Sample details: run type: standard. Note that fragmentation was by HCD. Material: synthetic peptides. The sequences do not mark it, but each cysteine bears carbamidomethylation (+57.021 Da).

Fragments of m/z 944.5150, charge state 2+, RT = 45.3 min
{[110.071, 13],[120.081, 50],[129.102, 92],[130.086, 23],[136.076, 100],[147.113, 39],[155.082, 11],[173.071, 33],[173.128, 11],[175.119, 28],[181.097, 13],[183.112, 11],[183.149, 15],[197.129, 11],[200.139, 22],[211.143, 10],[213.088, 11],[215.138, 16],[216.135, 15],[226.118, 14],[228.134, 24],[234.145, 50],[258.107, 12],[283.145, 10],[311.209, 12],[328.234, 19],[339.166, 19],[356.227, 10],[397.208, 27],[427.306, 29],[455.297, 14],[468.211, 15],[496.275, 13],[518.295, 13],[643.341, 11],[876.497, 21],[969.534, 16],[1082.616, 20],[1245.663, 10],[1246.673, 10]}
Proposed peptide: KGGLVINETGLYFVYSK
Estimated confidence: 99%
Elemental formula: C89H138N20O25; Calculated mass: 1887.0142 Da; Cleavages seen: 9 of 16; Measured neutral mass: 1887.015 Da; Stretches of unproven order: K1-L4, I6-G10
Peak assignments:
mz,ion
147.113,y(1)
234.145,y(2)
397.208,y(3)
496.275,y(4)
643.341,y(5)
356.227,b(4)
455.297,b(5)
969.534,b(10)
1082.616,b(11)
1245.663,b(12)
129.102,y(1)-18
130.086,y(1)-17
216.135,y(2)-18
226.118,b(3)-17
328.234,a(4)
200.139,internal IN-28
228.134,internal IN
120.081,imm F
136.076,imm Y
1246.673,b(12) isotope